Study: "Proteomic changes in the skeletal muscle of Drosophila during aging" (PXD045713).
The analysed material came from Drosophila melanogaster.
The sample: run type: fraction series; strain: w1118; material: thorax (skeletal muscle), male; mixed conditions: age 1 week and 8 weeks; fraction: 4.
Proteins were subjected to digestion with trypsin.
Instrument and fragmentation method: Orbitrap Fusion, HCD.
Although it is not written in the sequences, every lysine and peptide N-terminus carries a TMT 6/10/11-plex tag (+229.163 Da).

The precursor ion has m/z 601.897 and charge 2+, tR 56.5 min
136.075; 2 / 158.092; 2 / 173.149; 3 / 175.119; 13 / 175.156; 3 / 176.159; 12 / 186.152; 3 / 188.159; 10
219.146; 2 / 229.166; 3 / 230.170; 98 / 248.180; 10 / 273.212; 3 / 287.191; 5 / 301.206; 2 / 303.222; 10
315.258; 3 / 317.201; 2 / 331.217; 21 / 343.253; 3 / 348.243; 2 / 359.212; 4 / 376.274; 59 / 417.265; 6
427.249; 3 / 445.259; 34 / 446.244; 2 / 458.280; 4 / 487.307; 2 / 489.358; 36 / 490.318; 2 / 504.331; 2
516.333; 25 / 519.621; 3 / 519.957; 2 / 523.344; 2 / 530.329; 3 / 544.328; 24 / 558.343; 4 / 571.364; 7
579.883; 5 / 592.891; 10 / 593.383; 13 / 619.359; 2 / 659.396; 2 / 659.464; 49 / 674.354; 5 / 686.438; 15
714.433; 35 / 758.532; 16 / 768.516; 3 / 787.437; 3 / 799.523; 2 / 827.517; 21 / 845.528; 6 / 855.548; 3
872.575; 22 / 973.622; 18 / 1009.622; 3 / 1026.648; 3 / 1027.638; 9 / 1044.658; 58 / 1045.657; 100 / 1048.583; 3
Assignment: TNVGILK, 90%
PTMs: only the fixed ones; Elemental formula: C49[13C]8H101N11[15N]2O14; Bonds covered: 5 of 6; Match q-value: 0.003; Protein: Desmoglein-1 (DSG1, Q02413); Position in protein: 326-332; Species: Homo sapiens
Assignments:
136.075; 2 "?" / 158.092; 2 "?" / 173.149; 3 "?" / 175.119; 13 "?" / 175.156; 3 "?" / 176.159; 12 "?" / 186.152; 3 "?" / 188.159; 10 "?"
219.146; 2 "?" / 229.166; 3 "?" / 230.170; 98 "cleaved tag" / 248.180; 10 "?" / 273.212; 3 "?" / 287.191; 5 "?" / 301.206; 2 "?" / 303.222; 10 "a(1)"
315.258; 3 "?" / 317.201; 2 "?" / 331.217; 21 "b(1)" / 343.253; 3 "?" / 348.243; 2 "?" / 359.212; 4 "?" / 376.274; 59 "y(1)" / 417.265; 6 "a(2)"
427.249; 3 "b(2)-H2O" / 445.259; 34 "b(2)" / 446.244; 2 "?" / 458.280; 4 "?" / 487.307; 2 "?" / 489.358; 36 "y(2)" / 490.318; 2 "?" / 504.331; 2 "?"
516.333; 25 "a(3)" / 519.621; 3 "?" / 519.957; 2 "?" / 523.344; 2 "?" / 530.329; 3 "?" / 544.328; 24 "b(3)" / 558.343; 4 "?" / 571.364; 7 "?"
579.883; 5 "?" / 592.891; 10 "p-H2O 2+" / 593.383; 13 "p-NH3 2+" / 619.359; 2 "?" / 659.396; 2 "?" / 659.464; 49 "y(4)" / 674.354; 5 "?" / 686.438; 15 "a(5)"
714.433; 35 "b(5)" / 758.532; 16 "y(5)" / 768.516; 3 "?" / 787.437; 3 "?" / 799.523; 2 "a(6)" / 827.517; 21 "b(6)" / 845.528; 6 "?" / 855.548; 3 "y(6)-NH3"
872.575; 22 "y(6)" / 973.622; 18 "?" / 1009.622; 3 "?" / 1026.648; 3 "?" / 1027.638; 9 "?" / 1044.658; 58 "?" / 1045.657; 100 "?" / 1048.583; 3 "?"